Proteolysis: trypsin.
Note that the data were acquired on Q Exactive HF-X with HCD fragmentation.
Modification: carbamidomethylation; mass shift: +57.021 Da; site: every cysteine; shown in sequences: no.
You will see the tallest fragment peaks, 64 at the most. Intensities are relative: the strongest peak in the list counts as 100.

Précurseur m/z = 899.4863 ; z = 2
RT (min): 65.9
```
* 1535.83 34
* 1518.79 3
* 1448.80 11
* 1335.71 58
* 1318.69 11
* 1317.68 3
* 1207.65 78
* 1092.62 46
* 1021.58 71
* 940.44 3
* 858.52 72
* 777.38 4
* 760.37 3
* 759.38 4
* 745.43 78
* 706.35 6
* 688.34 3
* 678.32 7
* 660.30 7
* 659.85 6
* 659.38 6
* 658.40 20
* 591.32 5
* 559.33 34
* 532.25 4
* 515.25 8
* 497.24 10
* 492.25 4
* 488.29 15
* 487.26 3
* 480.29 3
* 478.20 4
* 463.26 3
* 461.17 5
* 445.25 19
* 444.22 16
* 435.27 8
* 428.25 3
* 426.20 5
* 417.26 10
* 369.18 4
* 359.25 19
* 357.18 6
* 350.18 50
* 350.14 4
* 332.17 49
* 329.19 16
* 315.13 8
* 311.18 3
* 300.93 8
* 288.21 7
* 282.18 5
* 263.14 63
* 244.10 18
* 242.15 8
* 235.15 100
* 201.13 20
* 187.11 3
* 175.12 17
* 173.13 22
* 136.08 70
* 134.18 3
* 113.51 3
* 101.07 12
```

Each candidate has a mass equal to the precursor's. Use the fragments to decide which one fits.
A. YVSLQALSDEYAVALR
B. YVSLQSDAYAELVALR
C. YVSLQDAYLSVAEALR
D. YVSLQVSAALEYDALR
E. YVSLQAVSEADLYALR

Choice C, YVSLQDAYLSVAEALR. b and y ions matched to peaks: 11 for A, 11 for B, 20 for C, 11 for D and 11 for E.

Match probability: 99%
Peaks accounted for:
immonium Q	101.07
immonium Y	136.08
int SL-CO	173.13
y1	175.12
int VS	187.11
int SL	201.13
a2	235.15
int LQ	242.15
int QD	244.10
b2	263.14
y2	288.21
int SLQ-H2O	311.18
int QDA	315.13
int SLQ	329.19
b3-H2O	332.17
int DAY	350.14
b3	350.18
int LQD	357.18
y3	359.25
int VSLQ	428.25
a4	435.27
int SLQD	444.22
b4-H2O	445.25
b4	463.26
int QDAY	478.20
y4	488.29
y5	559.33
b5	591.32
y6	658.40
b6-H2O	688.34
b6	706.35
y7	745.43
b7-H2O	759.38
b7	777.38
y8	858.52
y9	1021.58
y10	1092.62
y11	1207.65
y12-NH3	1318.69
y12	1335.71
y13	1448.80
y14	1535.83